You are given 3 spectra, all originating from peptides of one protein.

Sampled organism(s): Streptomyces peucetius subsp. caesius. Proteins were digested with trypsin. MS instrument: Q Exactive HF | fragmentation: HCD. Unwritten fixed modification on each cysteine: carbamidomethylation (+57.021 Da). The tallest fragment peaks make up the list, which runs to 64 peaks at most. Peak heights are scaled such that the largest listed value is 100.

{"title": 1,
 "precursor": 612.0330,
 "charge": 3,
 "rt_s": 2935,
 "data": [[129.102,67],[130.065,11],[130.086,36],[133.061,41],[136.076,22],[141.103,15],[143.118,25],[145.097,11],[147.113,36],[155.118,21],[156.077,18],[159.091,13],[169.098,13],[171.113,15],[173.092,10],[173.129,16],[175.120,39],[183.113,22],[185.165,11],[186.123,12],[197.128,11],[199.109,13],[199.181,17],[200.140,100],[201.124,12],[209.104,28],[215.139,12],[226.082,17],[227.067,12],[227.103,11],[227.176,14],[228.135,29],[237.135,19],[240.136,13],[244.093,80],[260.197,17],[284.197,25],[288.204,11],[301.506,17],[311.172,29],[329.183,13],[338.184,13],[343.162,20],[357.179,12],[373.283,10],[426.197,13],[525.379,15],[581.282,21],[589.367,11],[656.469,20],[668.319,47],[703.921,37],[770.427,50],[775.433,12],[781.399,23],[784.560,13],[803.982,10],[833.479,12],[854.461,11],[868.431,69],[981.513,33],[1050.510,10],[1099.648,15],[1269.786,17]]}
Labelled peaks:
- y1-H2O, 129.10
- y1-NH3, 130.09
- y1, 147.11
- a2, 200.14
- b2, 228.14
- y2, 260.20
- GLL internal, 284.20
- b3-H2O, 311.17
- b3, 329.18
- TVH internal, 338.18
- AVDA internal, 357.18
- y3, 373.28
- y6, 656.47
- y13++, 703.92
- y7, 784.56
- y15++, 803.98
- b10, 1050.51
- y12, 1269.79
Potential peptides:
#1 NLTVHAVDAEKGLLLIK (99%)

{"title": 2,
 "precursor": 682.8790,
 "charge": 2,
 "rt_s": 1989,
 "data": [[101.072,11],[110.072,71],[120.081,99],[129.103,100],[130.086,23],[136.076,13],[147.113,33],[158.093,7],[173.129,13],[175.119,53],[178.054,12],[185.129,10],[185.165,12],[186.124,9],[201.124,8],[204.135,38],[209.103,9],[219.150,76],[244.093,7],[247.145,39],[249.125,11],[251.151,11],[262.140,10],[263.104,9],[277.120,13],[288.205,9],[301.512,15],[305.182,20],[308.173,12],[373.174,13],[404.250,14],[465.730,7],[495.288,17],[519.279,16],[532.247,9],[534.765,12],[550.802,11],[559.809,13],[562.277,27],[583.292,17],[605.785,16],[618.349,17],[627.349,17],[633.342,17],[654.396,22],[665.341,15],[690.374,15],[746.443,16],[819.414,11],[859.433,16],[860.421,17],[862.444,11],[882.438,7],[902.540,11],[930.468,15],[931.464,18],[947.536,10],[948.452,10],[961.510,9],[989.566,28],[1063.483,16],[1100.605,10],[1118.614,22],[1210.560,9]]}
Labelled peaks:
- imm(F), 120.08
- y1-H2O, 129.10
- y1-NH3, 130.09
- y1, 147.11
- VT-CO internal, 173.13
- y2-H2O, 186.12
- VT internal, 201.12
- y2, 204.14
- a2, 219.15
- b2, 247.15
- FE-CO internal, 249.13
- FE internal, 277.12
- y3, 305.18
- ESGV internal, 373.17
- y4, 404.25
- y10++, 495.29
- y5, 519.28
- y11-H2O++, 550.80
- y11++, 559.81
- y6, 618.35
- y12++, 633.34
- y7, 746.44
- y9, 902.54
- b9, 961.51
- y10, 989.57
- y11-H2O, 1100.61
- y11, 1118.61
Potential peptides:
#1 VFESGVKVDVTGK (99%)

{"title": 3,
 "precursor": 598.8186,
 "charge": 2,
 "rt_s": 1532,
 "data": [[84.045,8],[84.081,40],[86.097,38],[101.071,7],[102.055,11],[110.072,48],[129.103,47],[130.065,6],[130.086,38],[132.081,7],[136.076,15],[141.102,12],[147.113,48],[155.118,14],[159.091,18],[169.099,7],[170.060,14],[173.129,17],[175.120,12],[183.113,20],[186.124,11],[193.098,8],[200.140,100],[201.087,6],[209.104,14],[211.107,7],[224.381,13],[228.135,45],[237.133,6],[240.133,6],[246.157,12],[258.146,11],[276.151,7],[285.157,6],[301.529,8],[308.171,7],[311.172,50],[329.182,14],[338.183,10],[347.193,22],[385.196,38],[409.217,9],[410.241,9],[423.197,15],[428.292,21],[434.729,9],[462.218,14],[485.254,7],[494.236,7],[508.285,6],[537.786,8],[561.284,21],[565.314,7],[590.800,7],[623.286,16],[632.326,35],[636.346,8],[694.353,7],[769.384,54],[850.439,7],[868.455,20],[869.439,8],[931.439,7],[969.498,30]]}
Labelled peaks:
- imm(E-H2O), 84.05
- imm(K-NH3), 84.08
- imm(L/I), 86.10
- imm(E), 102.06
- imm(H), 110.07
- y1-H2O, 129.10
- y1-NH3, 130.09
- y1, 147.11
- a2, 200.14
- AE internal, 201.09
- HA internal, 209.10
- b2-NH3, 211.11
- b2, 228.14
- VH internal, 237.13
- y2-H2O, 258.15
- y2, 276.15
- VHA internal, 308.17
- b3-H2O, 311.17
- b3, 329.18
- TVH internal, 338.18
- y3, 347.19
- y7++, 385.20
- TVHA internal, 409.22
- b4-H2O, 410.24
- HAVD internal, 423.20
- y8++, 434.73
- y4, 462.22
- y9++, 485.25
- y5, 561.28
- b5, 565.31
- y6, 632.33
- b6, 636.35
- y7, 769.38
- b8, 850.44
- y8, 868.46
- y9, 969.50
Potential peptides:
#1 NLTVHAVDAEK (99%)

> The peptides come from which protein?
Large ribosomal subunit protein uL3 (rplC, A0ABY6IA71).

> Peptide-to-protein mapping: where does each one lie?
VFESGVKVDVTGK (104-116), NLTVHAVDAEK (178-188), NLTVHAVDAEKGLLLIK (178-194).

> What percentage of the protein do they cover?
Of 214 residues, they cover 30 (14%).